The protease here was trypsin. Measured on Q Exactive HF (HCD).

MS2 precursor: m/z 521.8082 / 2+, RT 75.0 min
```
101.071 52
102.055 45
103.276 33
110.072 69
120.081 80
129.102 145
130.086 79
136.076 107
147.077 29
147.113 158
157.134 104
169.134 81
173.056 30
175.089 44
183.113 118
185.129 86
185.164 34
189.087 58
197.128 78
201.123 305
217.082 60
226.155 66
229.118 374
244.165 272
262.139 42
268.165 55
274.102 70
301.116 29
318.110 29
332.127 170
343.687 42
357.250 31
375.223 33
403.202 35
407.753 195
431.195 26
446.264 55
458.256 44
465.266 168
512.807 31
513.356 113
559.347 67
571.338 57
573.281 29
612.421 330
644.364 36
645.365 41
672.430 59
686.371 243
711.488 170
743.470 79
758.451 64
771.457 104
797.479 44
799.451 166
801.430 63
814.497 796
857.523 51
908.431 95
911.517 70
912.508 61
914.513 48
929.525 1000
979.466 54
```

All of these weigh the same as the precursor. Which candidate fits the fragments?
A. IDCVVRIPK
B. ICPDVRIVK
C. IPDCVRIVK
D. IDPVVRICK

Selected: A, IDCVVRIPK.

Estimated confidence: almost certain, 99%
Ions assigned: y8+ 929.525 | y7+ 814.497 | b2+ 229.118 | y5+ 612.421 | a2+ 201.123 | y2+ 244.165 | b6+ 686.371 | y7++ 407.753 | b3+ 332.127 | y6+ 711.488 | y8++ 465.266 | b7+ 799.451 | y1+ 147.113 | y1-H2O+ 129.102 | y4+ 513.356 | a7+ 771.457 | y1-NH3+ 130.086 | y8-H2O+ 911.517 | y2-H2O+ 226.155 | int CVVR 458.256 | b6++ 343.687 | a4+ 403.202 | y3+ 357.250 | parent-H2O++ 512.807 | int DCV 318.110 | b4+ 431.195